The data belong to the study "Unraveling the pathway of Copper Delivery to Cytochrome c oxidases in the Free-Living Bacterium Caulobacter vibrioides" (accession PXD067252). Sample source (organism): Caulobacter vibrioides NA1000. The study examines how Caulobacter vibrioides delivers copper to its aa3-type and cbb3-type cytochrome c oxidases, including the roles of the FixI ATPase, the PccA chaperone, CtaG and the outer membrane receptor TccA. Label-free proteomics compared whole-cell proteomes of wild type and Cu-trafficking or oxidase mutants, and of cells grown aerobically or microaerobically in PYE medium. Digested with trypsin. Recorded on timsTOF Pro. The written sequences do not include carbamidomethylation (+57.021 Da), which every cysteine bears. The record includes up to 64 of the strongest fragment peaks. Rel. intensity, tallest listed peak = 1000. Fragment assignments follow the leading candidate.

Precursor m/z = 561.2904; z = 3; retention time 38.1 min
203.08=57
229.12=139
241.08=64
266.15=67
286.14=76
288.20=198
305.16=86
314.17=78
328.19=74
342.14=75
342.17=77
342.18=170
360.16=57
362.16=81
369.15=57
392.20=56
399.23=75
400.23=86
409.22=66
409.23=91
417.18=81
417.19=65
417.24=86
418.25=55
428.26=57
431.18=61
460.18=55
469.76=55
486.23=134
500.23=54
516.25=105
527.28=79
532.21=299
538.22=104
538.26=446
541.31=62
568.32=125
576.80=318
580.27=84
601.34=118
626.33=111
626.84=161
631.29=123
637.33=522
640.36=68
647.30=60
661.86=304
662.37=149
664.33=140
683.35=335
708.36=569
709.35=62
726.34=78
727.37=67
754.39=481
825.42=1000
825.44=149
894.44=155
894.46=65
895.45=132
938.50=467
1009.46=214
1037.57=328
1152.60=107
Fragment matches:
- 229.12: b2
- 288.20: y2
- 314.17: internal-VDV
- 328.19: internal-DVL
- 342.18: y5(2+)
- 360.16: b3
- 399.23: internal-DVLA
- 417.18: internal-DMAV
- 417.24: y3
- 469.76: y8(2+)
- 576.80: y10(2+)
- 626.33: y11(2+)
- 626.84: y11(2+) iso1
- 661.86: y12(2+)
- 683.35: y5
- 726.34: b7-H2O
- 727.37: y13(2+)
- 754.39: y6
- 825.42: y7
- 938.50: y8
- 1037.57: y9
- 1152.60: y10
Best candidate: LDMAVDVLAAHEEIR
Match confidence: almost certain
Next best: none in contention
Modifications: none
Molecular formula: C72H120N20O24S
Calculated mass: 1680.8505 Da
Error: -0.7 ppm
Matched intensity: 48%
Protein match: Magnesium and cobalt efflux protein corB (CCNA_03112, A0A0H3CDZ1)
Position in protein: 161-175
Species: Caulobacter vibrioides
Residues the ladder does not order: L1-D2, H11-E12, I14-R15